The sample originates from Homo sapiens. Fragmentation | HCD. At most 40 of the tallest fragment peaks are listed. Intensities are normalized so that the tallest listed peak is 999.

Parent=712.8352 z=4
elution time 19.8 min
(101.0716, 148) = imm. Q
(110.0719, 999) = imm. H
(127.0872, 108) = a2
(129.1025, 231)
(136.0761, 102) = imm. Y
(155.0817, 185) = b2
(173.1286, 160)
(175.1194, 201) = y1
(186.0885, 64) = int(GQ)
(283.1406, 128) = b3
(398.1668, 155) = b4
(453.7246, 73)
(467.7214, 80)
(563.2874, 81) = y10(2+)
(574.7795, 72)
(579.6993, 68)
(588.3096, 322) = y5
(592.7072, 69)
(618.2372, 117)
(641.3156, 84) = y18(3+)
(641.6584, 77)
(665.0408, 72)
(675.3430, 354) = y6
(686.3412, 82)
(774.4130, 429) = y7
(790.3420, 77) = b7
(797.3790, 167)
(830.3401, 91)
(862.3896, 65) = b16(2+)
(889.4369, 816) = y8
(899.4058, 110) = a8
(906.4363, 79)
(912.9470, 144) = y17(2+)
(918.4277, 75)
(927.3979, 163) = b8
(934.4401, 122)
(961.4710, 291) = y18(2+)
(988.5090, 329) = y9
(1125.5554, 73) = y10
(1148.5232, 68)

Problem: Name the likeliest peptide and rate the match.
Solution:
1. PGQDTYQHPPKDSSGQHVDVSPTSQR, almost certain

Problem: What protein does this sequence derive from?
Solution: Aconitate hydratase, mitochondrial (ACO2, Q99798), residues 539 to 564.